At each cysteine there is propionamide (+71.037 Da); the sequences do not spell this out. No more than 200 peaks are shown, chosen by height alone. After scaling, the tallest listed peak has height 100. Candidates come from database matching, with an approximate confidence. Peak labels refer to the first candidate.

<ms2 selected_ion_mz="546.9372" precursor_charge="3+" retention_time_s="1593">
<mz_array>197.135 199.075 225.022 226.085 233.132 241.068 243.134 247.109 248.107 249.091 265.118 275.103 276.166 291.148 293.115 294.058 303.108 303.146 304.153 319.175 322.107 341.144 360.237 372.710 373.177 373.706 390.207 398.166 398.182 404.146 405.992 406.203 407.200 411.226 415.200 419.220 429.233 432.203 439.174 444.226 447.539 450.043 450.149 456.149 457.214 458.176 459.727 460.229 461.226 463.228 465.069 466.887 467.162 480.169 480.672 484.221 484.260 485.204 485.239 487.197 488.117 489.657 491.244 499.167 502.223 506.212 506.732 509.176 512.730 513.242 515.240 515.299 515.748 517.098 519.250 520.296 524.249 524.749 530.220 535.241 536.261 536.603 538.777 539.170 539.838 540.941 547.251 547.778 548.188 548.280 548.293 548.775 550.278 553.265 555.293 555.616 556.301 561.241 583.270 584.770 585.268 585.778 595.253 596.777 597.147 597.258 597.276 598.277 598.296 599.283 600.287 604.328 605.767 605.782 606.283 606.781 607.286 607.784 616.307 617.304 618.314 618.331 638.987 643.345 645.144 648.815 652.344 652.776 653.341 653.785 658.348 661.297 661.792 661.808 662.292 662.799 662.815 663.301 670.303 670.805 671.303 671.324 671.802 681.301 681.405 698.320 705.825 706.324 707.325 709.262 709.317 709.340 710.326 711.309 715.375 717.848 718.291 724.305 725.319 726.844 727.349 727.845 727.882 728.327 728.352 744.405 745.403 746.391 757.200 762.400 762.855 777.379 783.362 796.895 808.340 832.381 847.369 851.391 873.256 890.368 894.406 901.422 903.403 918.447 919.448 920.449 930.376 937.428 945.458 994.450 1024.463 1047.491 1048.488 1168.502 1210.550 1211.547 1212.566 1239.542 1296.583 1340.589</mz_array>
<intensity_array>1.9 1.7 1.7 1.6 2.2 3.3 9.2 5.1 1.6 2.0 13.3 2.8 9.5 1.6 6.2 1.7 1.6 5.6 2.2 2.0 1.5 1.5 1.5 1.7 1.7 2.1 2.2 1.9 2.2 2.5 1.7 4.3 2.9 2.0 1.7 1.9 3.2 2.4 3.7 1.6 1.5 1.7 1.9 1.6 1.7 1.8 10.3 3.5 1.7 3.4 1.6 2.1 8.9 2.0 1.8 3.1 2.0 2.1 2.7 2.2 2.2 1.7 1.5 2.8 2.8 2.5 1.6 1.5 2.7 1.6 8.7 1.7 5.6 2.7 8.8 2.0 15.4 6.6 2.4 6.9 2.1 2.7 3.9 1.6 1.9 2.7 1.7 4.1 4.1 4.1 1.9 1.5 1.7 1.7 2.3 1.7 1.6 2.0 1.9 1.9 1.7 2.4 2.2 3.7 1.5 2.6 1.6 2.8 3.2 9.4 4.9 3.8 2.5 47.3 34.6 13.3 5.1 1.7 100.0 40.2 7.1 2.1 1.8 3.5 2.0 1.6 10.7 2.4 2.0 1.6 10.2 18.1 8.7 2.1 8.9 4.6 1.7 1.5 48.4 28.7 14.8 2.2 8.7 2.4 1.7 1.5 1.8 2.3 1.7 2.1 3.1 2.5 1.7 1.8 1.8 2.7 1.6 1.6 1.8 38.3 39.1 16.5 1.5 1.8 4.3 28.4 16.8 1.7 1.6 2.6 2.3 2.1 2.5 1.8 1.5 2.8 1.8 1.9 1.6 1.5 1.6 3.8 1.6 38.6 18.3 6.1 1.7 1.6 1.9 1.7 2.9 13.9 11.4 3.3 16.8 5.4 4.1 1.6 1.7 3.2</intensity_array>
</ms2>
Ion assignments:
m/z 243.134: IE internal
m/z 265.118: EY-CO internal
m/z 275.103: EY-H2O internal
m/z 276.166: y2+
m/z 293.115: EY internal
m/z 303.146: CK internal
m/z 304.153: CK internal isotope
m/z 341.144: PNE internal
m/z 411.226: b4-H2O+
m/z 429.233: b4+
m/z 459.727: y7++
m/z 460.229: y7++ isotope
m/z 467.162: YEC internal
m/z 502.223: y4-NH3+
m/z 515.240: y8-H2O++
m/z 519.250: y4+
m/z 524.249: y8++
m/z 524.749: y8++ isotope
m/z 535.241: IEYE internal
m/z 595.253: YECK internal
m/z 596.777: y9-H2O++
m/z 597.276: y9-H2O++ isotope
m/z 598.296: y5-H2O+
m/z 599.283: y5-NH3+
m/z 600.287: y5-NH3+ isotope
m/z 605.782: y9++
m/z 606.283: y9++ isotope
m/z 606.781: y9++ 2nd isotope
m/z 607.286: y9++ 3rd isotope
m/z 616.307: y5+
m/z 661.297: y10-H2O++
m/z 670.303: y10++
m/z 670.805: y10++ isotope
m/z 671.303: y10++ 2nd isotope
m/z 671.802: y10++ 3rd isotope
m/z 717.848: y11-H2O++
m/z 726.844: y11++
m/z 727.349: y11++ isotope
m/z 727.845: y11++ 2nd isotope
m/z 728.352: y11++ 3rd isotope
m/z 744.405: y6+
m/z 745.403: y6+ isotope
m/z 901.422: y7-NH3+
m/z 918.447: y7+
m/z 919.448: y7+ isotope
m/z 920.449: y7+ 2nd isotope
m/z 1047.491: y8+
m/z 1048.488: y8+ isotope
m/z 1210.550: y9+
m/z 1211.547: y9+ isotope
Proposed sequence: SVIEYECKPNETR, probability 99%
Calculated monoisotopic mass: 1637.7719 Da | Matched intensity: 65% | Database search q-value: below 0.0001 | Protein: CB1 cannabinoid receptor-interacting protein 1 (CNRIP1, Q96F85) | Protein positions: 141-153 | Species: Homo sapiens | Neutral mass: 1637.790 Da

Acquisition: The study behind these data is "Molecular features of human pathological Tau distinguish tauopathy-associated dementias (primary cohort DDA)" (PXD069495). The sample was sourced from Homo sapiens. The sample: material: cerebral cortex; clinical group: chronic traumatic encephalopathy; extract: sarkosyl-insoluble fraction. The protein sample was treated with trypsin for digestion. Acquisition was done on timsTOF Pro.